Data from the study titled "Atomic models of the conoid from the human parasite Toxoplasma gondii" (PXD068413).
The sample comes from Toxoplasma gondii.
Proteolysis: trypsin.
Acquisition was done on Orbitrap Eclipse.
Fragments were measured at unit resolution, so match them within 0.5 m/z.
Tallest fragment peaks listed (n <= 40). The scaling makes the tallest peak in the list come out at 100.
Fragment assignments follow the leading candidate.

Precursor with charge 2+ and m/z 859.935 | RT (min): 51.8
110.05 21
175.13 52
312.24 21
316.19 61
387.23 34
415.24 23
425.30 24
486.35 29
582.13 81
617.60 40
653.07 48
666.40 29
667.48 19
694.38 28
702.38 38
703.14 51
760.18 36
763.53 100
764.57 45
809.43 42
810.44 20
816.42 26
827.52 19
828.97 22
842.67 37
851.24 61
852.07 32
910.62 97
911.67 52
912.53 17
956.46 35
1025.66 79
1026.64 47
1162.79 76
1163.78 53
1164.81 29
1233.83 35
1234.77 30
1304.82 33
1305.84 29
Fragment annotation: 175.13 y1 +R; 312.24 y2 +H; 425.30 y3 +L; 666.40 y5 +QL; 763.53 y6 +P; 910.62 y7 +F; 1025.66 y8 +D; 1162.79 y9 +H; 582.13 y9²⁺; 1233.83 y10 +A; 617.60 y10²⁺; 1304.82 y11 +A; 653.07 y11²⁺; 702.38 y12²⁺ +V; 760.18 y13²⁺ +D; 316.19 b3 +AED; 415.24 b4 +V; 486.35 b5 +A; 694.38 b7 +AH; 809.43 b8 +D; 956.46 b9 +F; 387.23 a4; 851.24 precursor-H2O²⁺; 110.05 imm. H; 764.57 y6 isotope; 810.44 b8 isotope; 911.67 y7 isotope; 1026.64 y8 isotope; 1163.78 y9 isotope; 1234.77 y10 isotope; 1305.84 y11 isotope
Peptide matches:
- AEDVAAHDFPQLLHR | confident
Molecular formula: C76H115N23O23
Calculated mass: 1717.8536 Da
Explained intensity: 85%
Backbone bonds with an ion: 12 of 14
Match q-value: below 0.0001
Species: Toxoplasma gondii
Residues the ladder does not order: A1-E2, Q11-L12